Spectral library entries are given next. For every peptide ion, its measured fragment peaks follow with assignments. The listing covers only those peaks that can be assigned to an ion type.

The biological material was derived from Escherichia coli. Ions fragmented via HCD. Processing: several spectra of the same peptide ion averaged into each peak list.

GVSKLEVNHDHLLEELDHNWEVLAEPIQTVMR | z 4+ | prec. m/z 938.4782
306.16, int 0.032 = y2; 339.21, int 0.037 = internal PIQ; 405.23, int 0.029 = y3
422.74, int 0.171 = y7++; 485.31, int 0.050 = b5; 506.28, int 0.084 = y4
540.28, int 0.042 = b10++; 608.81, int 0.075 = b11++; 614.35, int 0.041 = b6
634.34, int 0.159 = y5; 665.35, int 0.097 = b12++; 689.35, int 0.053 = b18+++
721.90, int 0.058 = b13++; 727.37, int 0.211 = b19+++; 747.42, int 0.073 = y6
786.42, int 0.043 = b14++; 789.40, int 0.123 = b20+++; 832.41, int 0.529 = b21+++
844.48, int 1.000 = y7; 850.94, int 0.031 = b15++; 851.44, int 0.060 = b15++ isotope
865.44, int 0.284 = b22+++; 903.13, int 0.055 = b23+++; 955.50, int 0.039 = y8-H2O
956.50, int 0.044 = y8-NH3; 965.00, int 0.098 = b17++; 973.52, int 0.376 = y8
1033.52, int 0.061 = b18++; 1044.56, int 0.557 = y9; 1079.56, int 0.069 = b10
1090.55, int 0.085 = b19++; 1157.64, int 0.373 = y10; 1183.59, int 0.064 = b20++
1211.62, int 0.044 = y20++; 1239.61, int 0.054 = b21-NH3++; 1248.12, int 0.177 = b21++
1256.72, int 0.202 = y11; 1289.14, int 0.050 = b22-NH3++; 1289.63, int 0.117 = b22-NH3++ isotope
1297.65, int 0.190 = b22++; 1354.19, int 0.061 = b23++; 1385.76, int 0.138 = y12
1454.23, int 0.083 = b25++; 1571.84, int 0.089 = b14
Certainty: 99%

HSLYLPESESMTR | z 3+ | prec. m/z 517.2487
136.08, int 0.518 = Y immonium; 158.09, int 0.128 = y1-NH3; 173.13, int 0.132 = internal SL-CO
175.12, int 0.611 = y1; 183.11, int 0.077 = internal SL-H2O; 199.11, int 0.359 = internal PE-CO
201.12, int 0.111 = internal SL; 207.09, int 0.090 = b2-H2O; 225.10, int 0.528 = b2
227.10, int 0.365 = internal PE; 259.14, int 0.175 = y2-NH3; 276.17, int 0.321 = y2
296.12, int 0.089 = internal PES-H2O; 314.13, int 0.062 = internal PES; 320.17, int 0.135 = b3-H2O
338.18, int 0.351 = b3; 364.19, int 0.084 = internal SLY; 407.21, int 0.121 = y3
459.70, int 0.131 = y8-H2O++; 468.71, int 0.112 = y8++; 473.25, int 0.251 = a4
483.23, int 0.136 = b4-H2O; 494.24, int 0.678 = y4; 501.25, int 0.712 = b4
586.34, int 0.235 = a5; 596.32, int 0.171 = b5-H2O; 614.33, int 0.711 = b5
623.28, int 0.243 = y5; 692.30, int 0.091 = y6-H2O; 710.31, int 1.000 = y6
821.35, int 0.295 = y7-H2O; 839.36, int 0.421 = y7; 918.40, int 0.079 = y8-H2O
936.41, int 0.363 = y8
Certainty: 99%

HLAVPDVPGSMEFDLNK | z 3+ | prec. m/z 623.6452
129.10, int 0.397 = y1-H2O; 130.09, int 0.078 = y1-NH3; 147.11, int 0.167 = y1
223.15, int 0.199 = a2; 224.10, int 0.145 = internal PGS-H2O; 242.11, int 0.273 = internal PGS
244.13, int 0.073 = y2-NH3; 251.15, int 0.673 = b2; 261.16, int 0.316 = y2
304.18, int 0.310 = b3-H2O; 322.19, int 0.368 = b3; 374.24, int 0.214 = y3
393.26, int 0.171 = a4; 421.26, int 1.000 = b4; 489.26, int 0.135 = y4
502.20, int 0.085 = internal PGSME; 560.26, int 0.115 = y10-H2O++; 569.27, int 0.343 = y10++
605.34, int 0.060 = a6; 633.33, int 0.836 = b6; 636.33, int 0.248 = y5
704.40, int 0.198 = a7; 732.40, int 0.449 = b7; 765.38, int 0.189 = y6
896.41, int 0.100 = y7; 983.45, int 0.154 = y8; 1040.47, int 0.371 = y9
1137.52, int 0.266 = y10
Certainty: 99%

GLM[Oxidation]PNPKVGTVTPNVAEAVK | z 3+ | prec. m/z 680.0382
159.08, int 0.027 = internal GT; 199.11, int 0.022 = internal TP; 226.15, int 0.037 = internal PK
246.18, int 0.078 = y2; 261.13, int 0.076 = internal LM[Oxidation]; 272.12, int 0.048 = internal AEA
311.17, int 0.122 = internal PNV; 317.22, int 0.113 = y3; 359.19, int 0.030 = internal GTVT
382.21, int 0.065 = internal PNVA; 405.72, int 0.028 = y8-NH3++; 414.23, int 0.276 = y8++
446.26, int 0.097 = y4; 464.76, int 0.092 = y9++; 511.25, int 0.086 = internal PNVAE
517.30, int 0.172 = y5; 582.29, int 0.136 = internal PNVAEA; 616.37, int 0.091 = y6
730.41, int 0.131 = y7; 754.39, int 0.052 = b7; 803.45, int 0.065 = y16-H2O++
827.46, int 1.000 = y8; 853.46, int 0.045 = b8; 928.51, int 0.449 = y9
1027.58, int 0.140 = y10; 1128.62, int 0.058 = y11; 1167.63, int 0.046 = y12-H2O
1185.65, int 0.321 = y12; 1284.71, int 0.181 = y13
Certainty: 98%